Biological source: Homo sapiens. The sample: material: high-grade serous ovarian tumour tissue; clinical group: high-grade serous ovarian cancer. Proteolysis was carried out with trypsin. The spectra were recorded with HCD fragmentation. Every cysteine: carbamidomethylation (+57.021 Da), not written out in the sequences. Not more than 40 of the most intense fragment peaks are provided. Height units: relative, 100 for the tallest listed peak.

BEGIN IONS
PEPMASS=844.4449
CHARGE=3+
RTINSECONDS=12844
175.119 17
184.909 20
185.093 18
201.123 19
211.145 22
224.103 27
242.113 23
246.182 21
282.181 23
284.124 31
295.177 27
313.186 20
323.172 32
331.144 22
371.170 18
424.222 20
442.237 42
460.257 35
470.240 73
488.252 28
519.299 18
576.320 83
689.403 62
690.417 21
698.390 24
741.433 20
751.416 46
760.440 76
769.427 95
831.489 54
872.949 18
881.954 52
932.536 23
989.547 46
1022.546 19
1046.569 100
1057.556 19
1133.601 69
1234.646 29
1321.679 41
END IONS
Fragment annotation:
246.182,y2
519.299,y4
576.320,y5
689.403,y6
760.440,y7
932.536,y9
989.547,y10
1046.569,y11
1133.601,y12
1234.646,y13
1321.679,y14
881.954,y18^2
1022.546,y21^2
242.113,b3
488.252,b5
698.390,b7
769.427,b8
872.949,y18-H2O^2
224.103,b3-H2O
323.172,b4-H2O
470.240,b5-H2O
751.416,b8-H2O
460.257,a5
741.433,a8
185.093,internal PS
211.145,internal PL
282.181,internal PLA
313.186,internal AALG
331.144,internal LGC
Candidates, best first:
#1 GPSVFPLAPSSK[Acetyl]STSGGTAALGCLVK (confident, 99%)
Modified residues: acetylation on K12
Molecular formula: C111H183N29O36S
Theoretical neutral mass: 2530.3101 Da
Explained intensity: 80%
Bonds covered: 15 of 25